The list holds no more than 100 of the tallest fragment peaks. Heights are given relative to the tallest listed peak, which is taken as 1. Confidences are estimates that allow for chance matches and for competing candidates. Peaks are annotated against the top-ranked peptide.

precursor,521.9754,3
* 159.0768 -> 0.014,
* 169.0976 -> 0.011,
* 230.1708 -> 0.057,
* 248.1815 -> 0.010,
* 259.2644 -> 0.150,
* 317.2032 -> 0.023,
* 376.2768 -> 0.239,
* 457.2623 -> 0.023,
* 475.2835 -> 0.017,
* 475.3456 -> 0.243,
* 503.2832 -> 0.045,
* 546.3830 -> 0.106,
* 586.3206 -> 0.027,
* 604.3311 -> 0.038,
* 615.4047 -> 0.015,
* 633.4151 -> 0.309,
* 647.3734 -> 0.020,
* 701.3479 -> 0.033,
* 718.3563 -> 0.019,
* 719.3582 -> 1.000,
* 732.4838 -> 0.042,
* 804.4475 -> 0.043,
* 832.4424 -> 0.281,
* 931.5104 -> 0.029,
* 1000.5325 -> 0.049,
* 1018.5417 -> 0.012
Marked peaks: 376.2768 = y(1), 475.3456 = y(2), 546.3830 = y(3), 633.4151 = y(4), 732.4838 = y(5), 317.2032 = b(1), 503.2832 = b(2), 604.3311 = b(3), 719.3582 = b(4), 832.4424 = b(5), 931.5104 = b(6), 1018.5417 = b(7), 615.4047 = y(4)-H2O, 586.3206 = b(3)-H2O, 701.3479 = b(4)-H2O, 1000.5325 = b(7)-H2O, 475.2835 = a(2), 804.4475 = a(5), 159.0768 = int SA, 230.1708 = intact tag
Plausible peptides:
#1 (tmt)-SWTDIVSAVK(tmt)	high, 99%
Mods: a TMT 6/10/11-plex tag on the N-terminus and a TMT 6/10/11-plex tag on K10
Calculated mass: 1562.9074 Da
Error: -1.9 ppm
Share of listed intensity explained: 92%
Cleavages seen: 9 of 9
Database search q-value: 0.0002
Precursor neutral mass: 1562.904 Da
Stretches of unproven order: none

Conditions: The sample was prepared from Bacillus subtilis PY79. Recorded for this sample: strain: PY79; material: mature spores; extract: high pH reversed-phase peptide fraction; fraction: 7. Digestion: trypsin. The spectra were recorded on Orbitrap Fusion.